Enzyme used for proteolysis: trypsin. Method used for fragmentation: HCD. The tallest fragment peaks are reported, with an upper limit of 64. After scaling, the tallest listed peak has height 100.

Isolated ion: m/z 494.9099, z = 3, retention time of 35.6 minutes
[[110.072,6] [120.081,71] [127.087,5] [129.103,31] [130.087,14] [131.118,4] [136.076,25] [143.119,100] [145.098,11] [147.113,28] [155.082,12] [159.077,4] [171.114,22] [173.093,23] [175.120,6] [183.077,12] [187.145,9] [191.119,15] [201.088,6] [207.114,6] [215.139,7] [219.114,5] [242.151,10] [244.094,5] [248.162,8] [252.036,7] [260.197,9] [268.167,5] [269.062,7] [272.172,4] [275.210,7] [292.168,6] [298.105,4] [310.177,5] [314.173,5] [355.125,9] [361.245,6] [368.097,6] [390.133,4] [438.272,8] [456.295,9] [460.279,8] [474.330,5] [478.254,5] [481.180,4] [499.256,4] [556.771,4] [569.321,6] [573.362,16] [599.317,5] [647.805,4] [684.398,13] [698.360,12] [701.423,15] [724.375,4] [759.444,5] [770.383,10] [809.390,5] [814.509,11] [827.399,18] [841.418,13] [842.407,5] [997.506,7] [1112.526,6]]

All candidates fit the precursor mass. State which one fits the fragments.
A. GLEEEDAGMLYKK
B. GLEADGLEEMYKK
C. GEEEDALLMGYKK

B, namely GLEADGLEEMYKK. b and y ions that find a matching peak: 4 for A, 11 for B and 3 for C.

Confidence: 0.99
Peak identities: y1-18 129.103 | y1-17 130.087 | imm. Y 136.076 | a2 143.119 | y1 147.113 | b2 171.114 | internal ADG 244.094 | y2 275.210 | internal LEA 314.173 | internal EEM 390.133 | y3 438.272 | y8^2 499.256 | y9^2 556.771 | y4 569.321 | y11-18^2 647.805 | y5 698.360 | y6-18 809.390 | y6 827.399 | y8 997.506 | y9 1112.526
Likely interfering peptide: ATLQLAEIK, charge 2, m/z 493.80; its peaks: b2 173.093 | y2 260.197 | y4 460.279 | y5 573.362 | y6 701.423 | y7 814.509